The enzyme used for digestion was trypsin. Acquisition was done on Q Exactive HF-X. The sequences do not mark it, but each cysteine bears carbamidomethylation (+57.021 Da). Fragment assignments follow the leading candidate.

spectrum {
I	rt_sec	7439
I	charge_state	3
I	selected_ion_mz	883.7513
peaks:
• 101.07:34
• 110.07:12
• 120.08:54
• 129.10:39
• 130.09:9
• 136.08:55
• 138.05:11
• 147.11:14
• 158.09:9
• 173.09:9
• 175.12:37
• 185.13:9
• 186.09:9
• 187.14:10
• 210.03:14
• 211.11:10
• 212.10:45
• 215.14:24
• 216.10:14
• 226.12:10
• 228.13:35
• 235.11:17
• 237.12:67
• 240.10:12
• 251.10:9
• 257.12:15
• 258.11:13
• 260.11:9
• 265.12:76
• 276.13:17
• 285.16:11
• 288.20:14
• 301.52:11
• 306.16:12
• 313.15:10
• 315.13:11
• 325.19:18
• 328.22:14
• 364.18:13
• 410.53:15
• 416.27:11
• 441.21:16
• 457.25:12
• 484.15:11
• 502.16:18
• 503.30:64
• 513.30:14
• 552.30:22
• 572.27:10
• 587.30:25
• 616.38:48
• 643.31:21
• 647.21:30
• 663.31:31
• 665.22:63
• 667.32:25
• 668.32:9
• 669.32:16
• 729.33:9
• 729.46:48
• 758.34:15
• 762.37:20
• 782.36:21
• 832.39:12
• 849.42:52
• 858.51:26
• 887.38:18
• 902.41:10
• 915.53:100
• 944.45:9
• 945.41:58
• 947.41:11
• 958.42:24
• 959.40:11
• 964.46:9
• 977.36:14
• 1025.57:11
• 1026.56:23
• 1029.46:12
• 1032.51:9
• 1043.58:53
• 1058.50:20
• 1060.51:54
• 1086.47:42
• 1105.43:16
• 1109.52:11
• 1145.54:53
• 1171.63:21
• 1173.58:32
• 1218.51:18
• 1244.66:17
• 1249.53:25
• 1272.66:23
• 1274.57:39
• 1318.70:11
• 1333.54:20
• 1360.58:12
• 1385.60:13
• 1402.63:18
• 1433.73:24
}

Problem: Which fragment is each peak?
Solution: 147.11 is y1 | 457.25 is y3 | 572.27 is y4 | 643.31 is y5 | 758.34 is y6 | 887.38 is y7 | 958.42 is y8 | 1029.46 is y9 | 1086.47 is y10 | 1249.53 is y11 | 944.45 is y17++ | 663.31 is b5 | 762.37 is b6 | 849.42 is b7 | 1060.51 is b9 | 1173.58 is b10 | 587.30 is b10++ | 1272.66 is b11 | 129.10 is y1-H2O | 130.09 is y1-NH3 | 1360.58 is y12-NH3 | 832.39 is b7-NH3 | 1032.51 is a9 | 1244.66 is a11 | 325.19 is internal PNL | 101.07 is Q immonium | 120.08 is F immonium | 136.08 is Y immonium

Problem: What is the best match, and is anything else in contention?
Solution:
* DRLYDVSPNLVQYGAAEDAN[Deamidated]YFK | confident, 98%

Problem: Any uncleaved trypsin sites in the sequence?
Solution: It contains 1, located after R2.

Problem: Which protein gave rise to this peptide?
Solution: NADH-ubiquinone oxidoreductase 75 kDa subunit, mitochondrial (DPMN_161257, A0A9D4IPI0, Dreissena polymorpha), residues 648 to 670.

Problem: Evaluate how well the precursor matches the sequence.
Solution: Compared with the calculated m/z (883.7538), the error amounts to -2.8 ppm.

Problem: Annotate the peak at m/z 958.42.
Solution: That peak, m/z 958.42, is y8: the last 8 residues (AEDANYFK), charge 1+.